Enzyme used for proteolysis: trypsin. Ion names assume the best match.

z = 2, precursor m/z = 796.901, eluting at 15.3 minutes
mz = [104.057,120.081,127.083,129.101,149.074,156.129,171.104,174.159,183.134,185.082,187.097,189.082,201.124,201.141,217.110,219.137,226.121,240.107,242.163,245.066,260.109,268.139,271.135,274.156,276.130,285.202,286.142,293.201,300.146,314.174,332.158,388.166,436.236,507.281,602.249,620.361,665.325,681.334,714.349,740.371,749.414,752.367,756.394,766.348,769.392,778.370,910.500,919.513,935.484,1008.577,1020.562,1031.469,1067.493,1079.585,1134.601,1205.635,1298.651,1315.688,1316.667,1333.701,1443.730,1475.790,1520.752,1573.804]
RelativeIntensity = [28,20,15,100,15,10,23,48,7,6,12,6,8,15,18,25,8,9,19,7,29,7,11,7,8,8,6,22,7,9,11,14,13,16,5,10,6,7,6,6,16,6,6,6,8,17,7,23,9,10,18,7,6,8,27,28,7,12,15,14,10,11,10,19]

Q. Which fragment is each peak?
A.
436.236,y4
507.281,y5
620.361,y6
749.414,y7
919.513,y9
1020.562,y10
1134.601,y11
1205.635,y12
1333.701,y13
260.109,b2
388.166,b3
1315.688,y13-H2O
1316.667,y13-NH3
1443.730,y14-H2O
314.174,internal EIA

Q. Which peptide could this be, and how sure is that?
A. MQQANTGIEIASTTK 99%

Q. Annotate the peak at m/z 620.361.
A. m/z 620.361 = y6; the last 6 residues (IASTTK), charge 1+.

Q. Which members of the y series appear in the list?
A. y4, y5, y6, y7, y9, y10, y11, y12 and y13.